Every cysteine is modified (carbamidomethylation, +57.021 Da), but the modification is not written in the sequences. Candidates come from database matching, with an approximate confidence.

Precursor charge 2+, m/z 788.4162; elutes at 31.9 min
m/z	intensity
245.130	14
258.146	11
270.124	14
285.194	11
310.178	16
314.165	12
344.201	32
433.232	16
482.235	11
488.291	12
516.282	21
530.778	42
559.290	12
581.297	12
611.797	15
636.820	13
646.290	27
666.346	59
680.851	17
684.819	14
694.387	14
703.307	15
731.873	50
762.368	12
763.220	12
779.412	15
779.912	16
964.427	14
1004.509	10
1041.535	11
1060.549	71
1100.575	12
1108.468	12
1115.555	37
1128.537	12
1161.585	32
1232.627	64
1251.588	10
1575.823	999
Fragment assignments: {"1060.549": "y9", "530.778": "y9(2+)", "1161.585": "y10", "581.297": "y10(2+)", "1232.627": "y11", "666.346": "y12(2+)", "731.873": "y13(2+)", "245.130": "b2", "344.201": "b3", "516.282": "b5", "488.291": "a5", "779.412": "prec-H2O(2+)", "779.912": "prec-NH3(2+)", "1575.823": "prec"}
Putative peptide: LMVATPTMRDELAK, probability 90%
Chemical formula: C67H118N18O21S2
Error: +1.1 ppm
Backbone bonds with an ion: 5 of 13
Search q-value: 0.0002
Species: Caulobacter vibrioides
Stretches of unproven order: P6-K14

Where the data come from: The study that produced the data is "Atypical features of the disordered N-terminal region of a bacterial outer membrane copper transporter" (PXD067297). Organism: Caulobacter vibrioides NA1000. Caulobacter vibrioides strains with mutated or truncated PcoB (outer membrane copper transporter) and PcoA were compared by proteomics of periplasmic/outer membrane fractions. The study asks how the PcoB N-terminal domain affects PcoA and PcoB abundance and stability. Conditions of this sample: strain: NA1000; medium: PYE. Proteins were cut into peptides with trypsin. Acquired on timsTOF Pro.